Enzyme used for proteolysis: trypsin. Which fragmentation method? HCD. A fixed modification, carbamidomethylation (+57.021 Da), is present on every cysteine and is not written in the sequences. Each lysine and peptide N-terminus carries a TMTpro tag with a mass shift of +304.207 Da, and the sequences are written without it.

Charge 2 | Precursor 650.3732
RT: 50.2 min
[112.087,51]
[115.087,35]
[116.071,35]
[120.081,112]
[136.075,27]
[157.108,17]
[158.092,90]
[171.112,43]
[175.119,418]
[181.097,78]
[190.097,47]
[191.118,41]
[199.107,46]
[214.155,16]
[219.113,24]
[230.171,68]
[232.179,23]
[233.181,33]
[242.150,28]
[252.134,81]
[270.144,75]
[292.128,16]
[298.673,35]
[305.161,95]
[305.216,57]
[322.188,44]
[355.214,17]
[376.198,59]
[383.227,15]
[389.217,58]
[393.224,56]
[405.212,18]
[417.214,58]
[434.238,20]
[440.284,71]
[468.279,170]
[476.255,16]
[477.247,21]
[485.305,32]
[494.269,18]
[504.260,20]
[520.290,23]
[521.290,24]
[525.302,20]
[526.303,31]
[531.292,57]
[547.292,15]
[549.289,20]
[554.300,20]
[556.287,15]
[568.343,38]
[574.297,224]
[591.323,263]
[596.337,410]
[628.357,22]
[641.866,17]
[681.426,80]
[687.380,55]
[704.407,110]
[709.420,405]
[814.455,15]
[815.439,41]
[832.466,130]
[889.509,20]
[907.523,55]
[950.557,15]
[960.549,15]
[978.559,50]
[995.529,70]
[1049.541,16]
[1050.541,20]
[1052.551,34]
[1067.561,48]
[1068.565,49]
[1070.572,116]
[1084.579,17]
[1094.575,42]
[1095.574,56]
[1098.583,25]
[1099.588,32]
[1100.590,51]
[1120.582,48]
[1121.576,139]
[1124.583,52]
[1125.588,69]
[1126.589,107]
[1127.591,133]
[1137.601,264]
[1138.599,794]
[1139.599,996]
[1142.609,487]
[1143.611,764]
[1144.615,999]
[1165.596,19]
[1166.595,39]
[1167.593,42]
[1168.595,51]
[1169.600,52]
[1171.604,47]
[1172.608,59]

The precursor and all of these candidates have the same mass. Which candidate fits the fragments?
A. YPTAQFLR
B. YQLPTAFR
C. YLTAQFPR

Choice B, YQLPTAFR. Series b and y, matched ions: 3 for A, 12 for B and 4 for C.

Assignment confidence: 99%
Peak annotations:
112.087,imm R-NH3
120.081,imm F
136.075,imm Y
157.108,y(1)-H2O
158.092,y(1)-NH3
175.119,y(1)
252.134,internal PTA-H2O
270.144,internal PTA
305.161,y(2)-NH3
305.216,cleaved tag
322.188,y(2)
376.198,y(3)-NH3
383.227,internal LPTA
393.224,y(3)
417.214,internal PTAF
440.284,a(1)
468.279,b(1)
476.255,y(4)-H2O
477.247,y(4)-NH3
494.269,y(4)
568.343,a(2)
574.297,y(5)-NH3
591.323,y(5)
596.337,b(2)
641.866,precursor-NH3++
681.426,a(3)
687.380,y(6)-NH3
704.407,y(6)
709.420,b(3)
814.455,y(7)-H2O
815.439,y(7)-NH3
832.466,y(7)
889.509,b(5)-H2O
907.523,b(5)
950.557,a(6)
960.549,b(6)-H2O
978.559,b(6)